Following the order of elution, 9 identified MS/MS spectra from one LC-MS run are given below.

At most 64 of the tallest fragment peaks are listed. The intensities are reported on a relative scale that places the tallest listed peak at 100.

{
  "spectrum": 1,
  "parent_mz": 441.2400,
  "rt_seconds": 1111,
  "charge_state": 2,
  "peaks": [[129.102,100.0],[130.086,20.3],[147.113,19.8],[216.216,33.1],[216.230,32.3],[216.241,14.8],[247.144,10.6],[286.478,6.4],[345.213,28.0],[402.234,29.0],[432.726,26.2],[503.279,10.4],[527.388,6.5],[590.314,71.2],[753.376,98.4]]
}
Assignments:
147.11 → y1
345.21 → y3
402.23 → y4
503.28 → y5
590.31 → y6
753.38 → y7
129.10 → y1-H2O
130.09 → y1-NH3
432.73 → parent-NH3 2+
Assignment: KYSTGPTK
Assignment confidence: 99%

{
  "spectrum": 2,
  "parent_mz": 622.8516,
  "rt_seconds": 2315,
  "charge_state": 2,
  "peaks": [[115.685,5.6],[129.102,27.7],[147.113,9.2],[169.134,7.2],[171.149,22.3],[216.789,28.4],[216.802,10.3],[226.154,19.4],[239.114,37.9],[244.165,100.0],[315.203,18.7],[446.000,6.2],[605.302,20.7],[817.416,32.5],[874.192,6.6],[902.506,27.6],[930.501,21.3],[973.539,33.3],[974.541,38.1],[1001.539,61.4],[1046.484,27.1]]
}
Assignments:
147.11 → y1
244.17 → y2
315.20 → y3
817.42 → b8
930.50 → b9
1001.54 → b10
129.10 → y1-H2O
226.15 → y2-H2O
902.51 → a9
973.54 → a10
974.54 → a10 13C
Assignment: RQTVSTSGIAPK
Assignment confidence: 90%

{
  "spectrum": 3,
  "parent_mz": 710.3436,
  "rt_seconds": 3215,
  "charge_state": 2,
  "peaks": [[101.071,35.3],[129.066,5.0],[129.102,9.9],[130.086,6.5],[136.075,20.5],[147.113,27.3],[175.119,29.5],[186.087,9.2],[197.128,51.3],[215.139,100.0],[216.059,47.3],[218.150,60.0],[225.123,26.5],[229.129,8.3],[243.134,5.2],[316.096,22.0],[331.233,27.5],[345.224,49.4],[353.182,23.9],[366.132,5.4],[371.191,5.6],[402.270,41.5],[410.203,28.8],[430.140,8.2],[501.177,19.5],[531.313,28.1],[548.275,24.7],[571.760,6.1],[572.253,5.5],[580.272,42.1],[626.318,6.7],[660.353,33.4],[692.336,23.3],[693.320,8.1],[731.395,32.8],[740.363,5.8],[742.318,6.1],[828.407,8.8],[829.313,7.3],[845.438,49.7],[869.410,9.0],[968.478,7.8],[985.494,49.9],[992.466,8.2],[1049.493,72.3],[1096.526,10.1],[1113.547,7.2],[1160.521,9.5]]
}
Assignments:
147.11 → y1
218.15 → y2
331.23 → y3
402.27 → y4
531.31 → y5
660.35 → y6
731.40 → y7
845.44 → y8
992.47 → y9
1049.49 → y10
243.13 → b2
371.19 → b3
129.10 → y1-H2O
130.09 → y1-NH3
828.41 → y8-NH3
985.49 → y10-CH4SO
1113.55 → y11-CH4SO
1160.52 → y11-NH3
580.27 → y11-H2O 2+
225.12 → b2-H2O
353.18 → b3-H2O
410.20 → b4-H2O
742.32 → b7-H2O
215.14 → a2
186.09 → internal QG
101.07 → Imm-Q
Assignment: EIQGM(ox)NAEEALAK
Assignment confidence: 99%

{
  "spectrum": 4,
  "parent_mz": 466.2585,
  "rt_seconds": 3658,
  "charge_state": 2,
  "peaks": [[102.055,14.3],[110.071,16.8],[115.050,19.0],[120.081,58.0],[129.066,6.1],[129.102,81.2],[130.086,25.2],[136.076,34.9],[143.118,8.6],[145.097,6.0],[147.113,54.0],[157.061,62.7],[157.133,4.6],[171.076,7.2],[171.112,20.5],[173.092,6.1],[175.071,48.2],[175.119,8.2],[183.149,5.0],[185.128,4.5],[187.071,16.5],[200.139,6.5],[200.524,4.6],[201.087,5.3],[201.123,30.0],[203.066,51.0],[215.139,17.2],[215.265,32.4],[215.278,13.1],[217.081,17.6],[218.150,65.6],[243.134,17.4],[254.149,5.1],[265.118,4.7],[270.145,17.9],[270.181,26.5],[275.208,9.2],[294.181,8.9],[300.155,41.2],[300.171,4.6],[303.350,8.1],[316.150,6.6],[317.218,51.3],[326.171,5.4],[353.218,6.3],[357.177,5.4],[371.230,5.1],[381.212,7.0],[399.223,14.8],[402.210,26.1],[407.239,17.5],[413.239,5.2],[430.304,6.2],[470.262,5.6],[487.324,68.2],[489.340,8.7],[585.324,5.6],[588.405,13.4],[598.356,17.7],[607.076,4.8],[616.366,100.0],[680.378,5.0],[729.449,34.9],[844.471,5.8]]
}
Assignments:
147.11 → y1
218.15 → y2
317.22 → y3
430.30 → y4
487.32 → y5
616.37 → y6
729.45 → y7
844.47 → y8
203.07 → b2
316.15 → b3
129.10 → y1-H2O
130.09 → y1-NH3
200.14 → y2-H2O
201.12 → y2-NH3
598.36 → y6-H2O
300.17 → y6-NH3 2+
175.07 → a2
143.12 → internal GI-CO
171.11 → internal GI
187.07 → internal EG
215.14 → internal IE-CO
243.13 → internal IE
270.18 → internal GIV
300.16 → internal IEG
399.22 → internal EGIV
413.24 → internal IEGI
102.06 → Imm-E
Assignment: SDIEGIVAK
Assignment confidence: 99%

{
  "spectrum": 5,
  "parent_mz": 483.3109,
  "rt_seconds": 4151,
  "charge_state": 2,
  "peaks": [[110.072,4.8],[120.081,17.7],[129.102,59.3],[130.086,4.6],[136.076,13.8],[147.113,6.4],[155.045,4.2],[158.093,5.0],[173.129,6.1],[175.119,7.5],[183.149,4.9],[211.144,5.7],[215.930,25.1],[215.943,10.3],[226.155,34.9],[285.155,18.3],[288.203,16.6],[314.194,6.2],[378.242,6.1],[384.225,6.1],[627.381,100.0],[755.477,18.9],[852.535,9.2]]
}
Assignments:
175.12 → y1
288.20 → y2
627.38 → y5
314.19 → y5 2+
755.48 → y6
378.24 → y6 2+
852.54 → y7
211.14 → b2
158.09 → y1-NH3
183.15 → a2
226.16 → internal PK
Assignment: LPKPLEIR
Assignment confidence: 99%

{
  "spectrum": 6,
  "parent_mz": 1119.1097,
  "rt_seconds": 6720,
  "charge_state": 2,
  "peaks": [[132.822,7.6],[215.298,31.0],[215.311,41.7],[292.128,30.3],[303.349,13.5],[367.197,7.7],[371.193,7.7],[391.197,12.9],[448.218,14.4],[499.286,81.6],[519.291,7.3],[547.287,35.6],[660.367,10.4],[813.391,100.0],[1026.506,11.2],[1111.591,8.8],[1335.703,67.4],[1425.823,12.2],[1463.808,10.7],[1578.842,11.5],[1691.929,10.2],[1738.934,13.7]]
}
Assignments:
499.29 → y5
813.39 → y8
1026.51 → y10
1335.70 → y13
1463.81 → y14
448.22 → b4
547.29 → b5
660.37 → b6
1738.93 → b16
519.29 → a5
292.13 → internal YQ
391.20 → internal VYQ
Assignment: GVYQVINKPVINVPGC(cam)PPSAK
Assignment confidence: 90%

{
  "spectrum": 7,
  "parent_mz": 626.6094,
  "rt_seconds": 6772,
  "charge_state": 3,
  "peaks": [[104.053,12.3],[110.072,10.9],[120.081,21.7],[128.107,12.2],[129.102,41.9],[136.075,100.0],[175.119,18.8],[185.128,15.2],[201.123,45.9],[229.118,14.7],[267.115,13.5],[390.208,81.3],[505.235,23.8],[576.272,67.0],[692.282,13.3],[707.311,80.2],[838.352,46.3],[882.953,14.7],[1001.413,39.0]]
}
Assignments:
175.12 → y1
390.21 → y4
505.24 → y5
576.27 → y6
707.31 → y7
838.35 → y8
1001.41 → y9
201.12 → internal SI
104.05 → Imm-M
120.08 → Imm-F
136.08 → Imm-Y
Assignment: DKDGFNSIYMMADSGAR
Assignment confidence: 90%

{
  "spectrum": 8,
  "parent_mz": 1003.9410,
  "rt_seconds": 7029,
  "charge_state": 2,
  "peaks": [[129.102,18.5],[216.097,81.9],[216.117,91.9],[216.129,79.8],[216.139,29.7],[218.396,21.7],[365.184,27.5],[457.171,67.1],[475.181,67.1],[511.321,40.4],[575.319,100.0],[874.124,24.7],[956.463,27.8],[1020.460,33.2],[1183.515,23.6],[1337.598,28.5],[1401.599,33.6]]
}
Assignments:
365.18 → y3
575.32 → y5
1020.46 → y9
1183.52 → y10
1401.60 → y12
129.10 → y1-H2O
511.32 → y5-CH4SO
956.46 → y9-CH4SO
1337.60 → y12-CH4SO
475.18 → b4-H2O
Assignment: EDFTIM(ox)AYTNDDPIM(ox)AK
Assignment confidence: 90%

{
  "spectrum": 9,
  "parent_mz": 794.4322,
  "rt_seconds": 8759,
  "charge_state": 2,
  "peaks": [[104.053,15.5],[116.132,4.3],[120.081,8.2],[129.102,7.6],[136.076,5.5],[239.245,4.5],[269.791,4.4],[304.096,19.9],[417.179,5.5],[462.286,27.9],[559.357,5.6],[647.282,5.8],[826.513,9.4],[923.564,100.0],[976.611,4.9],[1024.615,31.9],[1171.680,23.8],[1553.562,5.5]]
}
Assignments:
559.36 → y5
826.51 → y8
923.56 → y9
462.29 → y9 2+
1024.62 → y10
1171.68 → y11
304.10 → b3
417.18 → b4
647.28 → b6-H2O
104.05 → Imm-M
120.08 → Imm-F
Assignment: GDMLFTPPGITGLIR
Assignment confidence: 90%

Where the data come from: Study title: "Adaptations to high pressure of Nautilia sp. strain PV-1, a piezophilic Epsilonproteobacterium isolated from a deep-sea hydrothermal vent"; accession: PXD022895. Source organism: Nautilia sp. PV-1. Sample conditions: strain: PV-1; material: cells; genome: NZ_CP026530. The proteins had been digested by trypsin. Mass spectrometer used: Q Exactive HF.